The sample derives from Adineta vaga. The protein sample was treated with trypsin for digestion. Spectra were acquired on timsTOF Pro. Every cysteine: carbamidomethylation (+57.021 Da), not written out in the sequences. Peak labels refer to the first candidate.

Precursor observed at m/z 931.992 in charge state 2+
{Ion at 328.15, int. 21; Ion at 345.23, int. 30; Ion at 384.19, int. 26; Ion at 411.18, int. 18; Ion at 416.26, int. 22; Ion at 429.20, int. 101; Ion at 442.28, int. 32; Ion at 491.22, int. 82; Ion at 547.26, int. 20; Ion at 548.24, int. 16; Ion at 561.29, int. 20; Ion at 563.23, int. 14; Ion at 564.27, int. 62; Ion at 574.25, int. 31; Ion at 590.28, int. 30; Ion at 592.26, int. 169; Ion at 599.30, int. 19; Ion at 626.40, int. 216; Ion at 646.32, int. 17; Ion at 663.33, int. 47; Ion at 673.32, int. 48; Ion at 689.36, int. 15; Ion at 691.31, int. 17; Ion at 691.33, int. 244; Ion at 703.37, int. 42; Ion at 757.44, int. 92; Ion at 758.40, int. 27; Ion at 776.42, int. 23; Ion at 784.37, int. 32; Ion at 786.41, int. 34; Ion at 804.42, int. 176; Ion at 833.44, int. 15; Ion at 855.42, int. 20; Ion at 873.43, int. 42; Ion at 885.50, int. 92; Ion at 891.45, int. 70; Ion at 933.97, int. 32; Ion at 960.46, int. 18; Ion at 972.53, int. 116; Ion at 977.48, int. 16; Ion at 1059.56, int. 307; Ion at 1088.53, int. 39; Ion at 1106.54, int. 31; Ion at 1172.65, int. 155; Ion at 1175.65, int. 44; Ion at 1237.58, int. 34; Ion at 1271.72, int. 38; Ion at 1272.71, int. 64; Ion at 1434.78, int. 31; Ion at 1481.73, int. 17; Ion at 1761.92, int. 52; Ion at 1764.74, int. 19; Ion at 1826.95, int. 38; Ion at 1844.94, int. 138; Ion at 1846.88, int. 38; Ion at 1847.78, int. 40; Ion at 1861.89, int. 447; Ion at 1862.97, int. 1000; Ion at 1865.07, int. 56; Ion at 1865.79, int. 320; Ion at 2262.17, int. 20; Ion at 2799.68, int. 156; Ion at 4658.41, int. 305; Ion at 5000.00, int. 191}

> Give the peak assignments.
345.23 (y3), 416.26 (y4), 626.40 (y6), 757.44 (y7), 885.50 (y8), 972.53 (y9), 1059.56 (y10), 1172.65 (y11), 1271.72 (y12), 1434.78 (y13), 1761.92 (y16), 429.20 (b4), 592.26 (b5), 691.33 (b6), 804.42 (b7), 891.45 (b8), 1106.54 (b10), 1237.58 (b11), 574.25 (b5-H2O), 673.32 (b6-H2O), 786.41 (b7-H2O), 873.43 (b8-H2O), 960.46 (b9-H2O), 1088.53 (b10-H2O), 564.27 (a5), 663.33 (a6), 776.42 (a7), 1862.97 (prec), 328.15 (internal PTE), 491.22 (internal PTEY), 590.28 (internal PTEYV), 703.37 (internal PTEYVL)

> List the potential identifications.
TPTEYVLSSQMPLALGR
Certainty: high, 98%
Other contenders: n/a

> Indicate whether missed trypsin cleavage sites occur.
The peptide contains none.